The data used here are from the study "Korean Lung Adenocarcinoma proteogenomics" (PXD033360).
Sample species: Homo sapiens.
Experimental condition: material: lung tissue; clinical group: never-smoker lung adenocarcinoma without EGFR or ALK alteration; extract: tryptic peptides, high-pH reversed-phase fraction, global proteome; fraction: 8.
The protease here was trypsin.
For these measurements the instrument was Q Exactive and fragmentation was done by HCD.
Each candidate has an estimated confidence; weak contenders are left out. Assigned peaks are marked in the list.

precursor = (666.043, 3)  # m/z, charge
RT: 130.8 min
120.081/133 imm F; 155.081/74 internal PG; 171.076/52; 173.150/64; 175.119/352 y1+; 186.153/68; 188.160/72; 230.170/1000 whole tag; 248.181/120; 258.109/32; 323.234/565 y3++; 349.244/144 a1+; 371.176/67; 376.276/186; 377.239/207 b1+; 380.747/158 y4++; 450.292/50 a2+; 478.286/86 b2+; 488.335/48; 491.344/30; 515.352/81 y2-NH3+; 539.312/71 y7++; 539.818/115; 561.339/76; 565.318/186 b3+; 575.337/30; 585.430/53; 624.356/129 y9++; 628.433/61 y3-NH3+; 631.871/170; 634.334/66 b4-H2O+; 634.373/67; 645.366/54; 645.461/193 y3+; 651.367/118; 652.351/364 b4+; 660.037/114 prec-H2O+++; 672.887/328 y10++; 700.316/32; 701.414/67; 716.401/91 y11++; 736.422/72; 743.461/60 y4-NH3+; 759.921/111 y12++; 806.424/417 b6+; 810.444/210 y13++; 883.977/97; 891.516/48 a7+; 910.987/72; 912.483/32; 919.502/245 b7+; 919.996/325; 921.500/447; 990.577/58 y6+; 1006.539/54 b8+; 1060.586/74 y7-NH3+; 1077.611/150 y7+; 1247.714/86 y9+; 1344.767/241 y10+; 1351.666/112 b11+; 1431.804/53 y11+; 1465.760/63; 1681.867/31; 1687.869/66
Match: [TMT6plex]-FTSSPGLSTEDLK[TMT6plex]R (prob. 99%)
Formula: C82[13C]8H148N20[15N]2O28; Share of listed intensity explained: 70%; Cleavages seen: 11 of 13; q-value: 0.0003; Protein match: Peripheral plasma membrane protein CASK (CASK, O14936); Position in protein: 48-61; Protein's organism: Homo sapiens; Precursor neutral mass: 1995.107 Da; Order taken from the database: T9-E10, L12-K13